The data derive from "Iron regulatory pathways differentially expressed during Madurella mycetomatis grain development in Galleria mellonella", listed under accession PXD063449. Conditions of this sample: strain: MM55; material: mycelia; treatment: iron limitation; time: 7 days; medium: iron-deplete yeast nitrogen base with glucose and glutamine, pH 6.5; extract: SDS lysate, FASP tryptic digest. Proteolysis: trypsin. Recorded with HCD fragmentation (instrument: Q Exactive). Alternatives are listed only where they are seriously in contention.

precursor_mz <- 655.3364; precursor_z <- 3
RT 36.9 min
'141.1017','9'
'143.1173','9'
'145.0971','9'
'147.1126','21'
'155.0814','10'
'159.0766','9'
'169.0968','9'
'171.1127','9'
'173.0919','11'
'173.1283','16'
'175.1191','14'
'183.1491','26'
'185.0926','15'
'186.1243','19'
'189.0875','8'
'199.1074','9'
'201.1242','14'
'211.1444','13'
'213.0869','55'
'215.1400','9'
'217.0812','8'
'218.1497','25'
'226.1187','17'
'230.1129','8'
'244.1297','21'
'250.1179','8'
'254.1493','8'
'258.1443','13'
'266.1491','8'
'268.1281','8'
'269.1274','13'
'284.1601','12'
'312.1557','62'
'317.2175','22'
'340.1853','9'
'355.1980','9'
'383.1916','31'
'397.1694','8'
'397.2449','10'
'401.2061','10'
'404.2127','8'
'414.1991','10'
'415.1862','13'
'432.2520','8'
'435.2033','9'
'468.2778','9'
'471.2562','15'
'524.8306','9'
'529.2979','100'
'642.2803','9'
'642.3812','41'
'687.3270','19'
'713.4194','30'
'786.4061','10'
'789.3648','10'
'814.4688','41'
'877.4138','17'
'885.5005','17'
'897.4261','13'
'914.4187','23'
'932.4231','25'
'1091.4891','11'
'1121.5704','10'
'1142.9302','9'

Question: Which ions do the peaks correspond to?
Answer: 529.2979 y5; 312.1557 internal PDV; 814.4688 y8; 642.3812 y6; 383.1916 internal PDVA; 713.4194 y7; 218.1497 y2; 932.4231 b10; 914.4187 b10-H2O; 317.2175 y3; 244.1297 internal ATA; 147.1126 y1; 687.3270 b7; 226.1187 internal ATA-H2O; 885.5005 y9; 471.2562 b5; 201.1242 y2-NH3; 414.1991 b9-H2O²⁺

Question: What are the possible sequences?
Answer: SGKPTSETGSFATALPDVAK
Probability: 0.99

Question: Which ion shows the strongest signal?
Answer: The signal at m/z 529.2979 is annotated y5: the last 5 residues (PDVAK), charge 1+.